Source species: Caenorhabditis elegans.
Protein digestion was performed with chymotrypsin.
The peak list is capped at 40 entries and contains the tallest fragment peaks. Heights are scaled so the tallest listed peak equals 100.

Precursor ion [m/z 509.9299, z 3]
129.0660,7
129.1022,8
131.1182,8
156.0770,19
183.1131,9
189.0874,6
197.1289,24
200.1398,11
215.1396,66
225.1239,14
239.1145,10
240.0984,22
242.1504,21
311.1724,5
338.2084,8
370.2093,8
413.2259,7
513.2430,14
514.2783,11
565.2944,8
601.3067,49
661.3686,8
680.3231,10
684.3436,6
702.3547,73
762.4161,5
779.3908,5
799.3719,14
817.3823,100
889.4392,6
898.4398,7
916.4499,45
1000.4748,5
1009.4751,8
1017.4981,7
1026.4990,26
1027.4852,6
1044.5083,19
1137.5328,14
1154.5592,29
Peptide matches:
- ELLQQVDTSTRTH (secure, 99%)
Mods: none
Monoisotopic mass: 1526.7689 Da
Intensity explained: 75%
Cleavages seen: 9 of 12
Source protein: Keratin, type II cytoskeletal 1 (KRT1, P04264)
Residues: 213-225
Species: Homo sapiens
Precursor neutral mass: 1526.768 Da
Peptide ends: one end was not made by the enzyme
Fragment assignments:
129.0660,7 <y2++>
129.1022,8 <?>
131.1182,8 <?>
156.0770,19 <y1>
183.1131,9 <?>
189.0874,6 <int. TS>
197.1289,24 <?>
200.1398,11 <?>
215.1396,66 <a2>
225.1239,14 <b2-H2O>
239.1145,10 <y2-H2O>
240.0984,22 <?>
242.1504,21 <int. LQ>
311.1724,5 <?>
338.2084,8 <b3-H2O>
370.2093,8 <int. LQQ>
413.2259,7 <y3>
513.2430,14 <?>
514.2783,11 <y4>
565.2944,8 <?>
601.3067,49 <y5>
661.3686,8 <?>
680.3231,10 <?>
684.3436,6 <y6-H2O>
702.3547,73 <y6>
762.4161,5 <?>
779.3908,5 <?>
799.3719,14 <y7-H2O>
817.3823,100 <y7>
889.4392,6 <?>
898.4398,7 <y8-H2O>
916.4499,45 <y8>
1000.4748,5 <?>
1009.4751,8 <?>
1017.4981,7 <?>
1026.4990,26 <y9-H2O>
1027.4852,6 <y9-NH3>
1044.5083,19 <y9>
1137.5328,14 <?>
1154.5592,29 <y10-H2O>